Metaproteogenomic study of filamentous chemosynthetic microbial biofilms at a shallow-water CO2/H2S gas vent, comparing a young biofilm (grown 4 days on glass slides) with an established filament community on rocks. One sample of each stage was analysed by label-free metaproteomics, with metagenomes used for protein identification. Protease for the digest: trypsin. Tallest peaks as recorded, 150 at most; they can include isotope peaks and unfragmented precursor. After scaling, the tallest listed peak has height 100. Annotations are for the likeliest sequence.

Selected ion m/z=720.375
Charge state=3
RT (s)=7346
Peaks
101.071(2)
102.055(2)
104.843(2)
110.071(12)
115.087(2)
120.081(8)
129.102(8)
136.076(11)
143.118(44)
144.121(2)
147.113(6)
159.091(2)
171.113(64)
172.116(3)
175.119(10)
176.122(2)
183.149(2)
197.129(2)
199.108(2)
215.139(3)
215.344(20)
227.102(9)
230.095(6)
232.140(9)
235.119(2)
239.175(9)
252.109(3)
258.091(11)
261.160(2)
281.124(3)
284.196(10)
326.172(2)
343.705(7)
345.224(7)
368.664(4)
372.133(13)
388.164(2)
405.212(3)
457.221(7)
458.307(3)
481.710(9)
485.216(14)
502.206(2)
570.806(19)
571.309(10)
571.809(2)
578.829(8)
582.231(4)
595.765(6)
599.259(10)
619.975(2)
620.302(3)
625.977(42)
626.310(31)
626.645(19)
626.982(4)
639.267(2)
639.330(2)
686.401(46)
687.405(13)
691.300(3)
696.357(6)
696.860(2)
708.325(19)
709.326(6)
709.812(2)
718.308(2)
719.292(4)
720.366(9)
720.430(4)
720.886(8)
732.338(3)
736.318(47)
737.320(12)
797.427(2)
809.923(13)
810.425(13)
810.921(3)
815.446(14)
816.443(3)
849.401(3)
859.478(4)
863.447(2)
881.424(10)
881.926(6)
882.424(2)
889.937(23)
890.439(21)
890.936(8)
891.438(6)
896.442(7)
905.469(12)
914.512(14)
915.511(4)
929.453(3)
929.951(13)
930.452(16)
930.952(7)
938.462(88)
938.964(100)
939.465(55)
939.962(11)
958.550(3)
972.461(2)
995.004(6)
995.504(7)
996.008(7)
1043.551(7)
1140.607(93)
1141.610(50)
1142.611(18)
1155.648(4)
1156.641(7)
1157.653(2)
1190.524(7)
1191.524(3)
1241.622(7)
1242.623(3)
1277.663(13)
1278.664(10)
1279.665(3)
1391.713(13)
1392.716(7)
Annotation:
102.055,E immonium
110.071,H immonium
143.118,a2
144.121,a2 isotope
171.113,b2
172.116,b2 isotope
175.119,y1
176.122,y1 isotope
199.108,int(PE-CO)
227.102,int(PE)
230.095,int(PC(cam)-CO)
232.140,y2
235.119,int(HP)
252.109,int(NH)
258.091,int(PC(cam))
284.196,b3
326.172,int(PEV)
343.705,y6++
345.224,y3
372.133,int(PC(cam)N)
388.164,int(C(cam)NI)
458.307,y4
485.216,int(IPC(cam)N)
502.206,int(C(cam)NIN)
570.806,y10++
571.309,y10++ isotope
571.809,y10++ 2nd isotope
599.259,int(PC(cam)NIN)
625.977,y16+++
626.310,y16+++ isotope
626.645,y16+++ 2nd isotope
626.982,y16+++ 3rd isotope
639.330,y11++
686.401,y6
687.405,y6 isotope
696.357,y12++
696.860,y12++ isotope
736.318,int(PC(cam)NINH)
737.320,int(PC(cam)NINH) isotope
797.427,y7-H2O
809.923,y14++
810.425,y14++ isotope
810.921,y14++ 2nd isotope
815.446,y7
816.443,y7 isotope
881.424,y15-NH3++
881.926,y15-NH3++ isotope
882.424,y15-NH3++ 2nd isotope
889.937,y15++
890.439,y15++ isotope
890.936,y15++ 2nd isotope
891.438,y15++ 3rd isotope
914.512,y8
915.511,y8 isotope
929.453,y16-H2O++
929.951,y16-NH3++
930.452,y16-NH3++ isotope
930.952,y16-NH3++ 2nd isotope
938.462,y16++
938.964,y16++ isotope
939.465,y16++ 2nd isotope
939.962,y16++ 3rd isotope
995.004,y17++
995.504,y17++ isotope
996.008,y17++ 2nd isotope
1043.551,y9
1140.607,y10
1141.610,y10 isotope
1142.611,y10 2nd isotope
1277.663,y11
1278.664,y11 isotope
1279.665,y11 2nd isotope
1391.713,y12
1392.716,y12 isotope
Best candidate: AVIPC(cam)NINHPEVEPMIIGR
Match probability: 99%
Calculated monoisotopic mass: 2158.1027 Da
Explained intensity: 82%
Precursor neutral mass: 2158.103 Da
Order taken from the database: A1-V2, N6-I7, P14-M15